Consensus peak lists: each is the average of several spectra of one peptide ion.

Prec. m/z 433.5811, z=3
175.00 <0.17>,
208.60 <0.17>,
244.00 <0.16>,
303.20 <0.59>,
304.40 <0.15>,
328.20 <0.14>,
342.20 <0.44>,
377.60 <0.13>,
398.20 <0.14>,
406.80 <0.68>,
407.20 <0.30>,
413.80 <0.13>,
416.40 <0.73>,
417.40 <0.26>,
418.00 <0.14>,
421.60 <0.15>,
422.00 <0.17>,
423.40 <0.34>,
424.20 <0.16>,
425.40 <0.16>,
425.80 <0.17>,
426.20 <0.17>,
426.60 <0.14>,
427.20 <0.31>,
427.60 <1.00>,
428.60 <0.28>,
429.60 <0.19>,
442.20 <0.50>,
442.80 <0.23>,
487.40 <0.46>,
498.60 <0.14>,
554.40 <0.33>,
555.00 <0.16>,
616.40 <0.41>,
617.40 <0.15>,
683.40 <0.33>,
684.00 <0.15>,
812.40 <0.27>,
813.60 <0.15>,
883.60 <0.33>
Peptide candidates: {"RRQEIEAIQR": "high, 99%"}
Modified residues: none
Elemental formula: C53H95N21O17
Calculated mass: 1297.7215 Da
Intensity explained: 59%
Cleavages seen: 5 of 9
Stretches of unproven order: R1-I5
Fragment annotation:
y(1): 175.00
y(3)++: 208.60
y(2): 303.20
b(5)++: 342.20
b(6)++: 406.80
y(3): 416.40
y(3) iso1: 417.40
precursor-H2O+++: 427.60
b(7)++: 442.20
y(4): 487.40
y(5): 616.40
y(5) iso1: 617.40
b(5): 683.40
b(6): 812.40
b(6) iso1: 813.60
b(7): 883.60

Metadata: The sample comes from Danio rerio. Fragment ions were generated by CID. Fragment m/z values are accurate only to about 0.5.